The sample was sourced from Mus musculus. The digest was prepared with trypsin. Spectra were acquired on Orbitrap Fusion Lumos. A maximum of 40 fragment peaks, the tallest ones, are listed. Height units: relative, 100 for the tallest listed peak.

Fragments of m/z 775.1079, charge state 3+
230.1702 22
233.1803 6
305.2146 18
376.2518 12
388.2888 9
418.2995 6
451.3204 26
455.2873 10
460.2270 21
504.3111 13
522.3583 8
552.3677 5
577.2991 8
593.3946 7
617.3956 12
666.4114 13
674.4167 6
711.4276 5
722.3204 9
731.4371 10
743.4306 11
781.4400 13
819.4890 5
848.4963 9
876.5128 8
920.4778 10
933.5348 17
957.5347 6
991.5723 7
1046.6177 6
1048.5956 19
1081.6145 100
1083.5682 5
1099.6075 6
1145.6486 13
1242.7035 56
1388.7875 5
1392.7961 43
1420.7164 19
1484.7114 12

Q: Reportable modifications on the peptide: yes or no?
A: Yes, modified as follows: a TMTpro tag on the N-terminus, a TMTpro tag on K2 and a TMTpro tag on K14.

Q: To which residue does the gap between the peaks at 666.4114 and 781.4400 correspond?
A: The gap amounts to 115.0286; the matching residue is aspartate (D) at residue mass 115.0269.

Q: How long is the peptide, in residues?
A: Residue count: 14.

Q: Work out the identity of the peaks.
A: y1 +K(tmtpro) (451.3204); y2 +T (552.3677); y3 +N (666.4114); y4 +D (781.4400); y6 +PI (991.5723); y7 +G (1048.5956); y8 +P (1145.6486); y9 +P (1242.7035); b3^2 +(tmtpro)-GK(tmtpro)D (455.2873); b5 +GD (1081.6145); y5-18 (876.5128); int. PPGPID (577.2991); tag ion (305.2146)

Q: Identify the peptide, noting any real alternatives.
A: (tmtpro)-GK(tmtpro)DGDPPGPIDNTK(tmtpro) (high)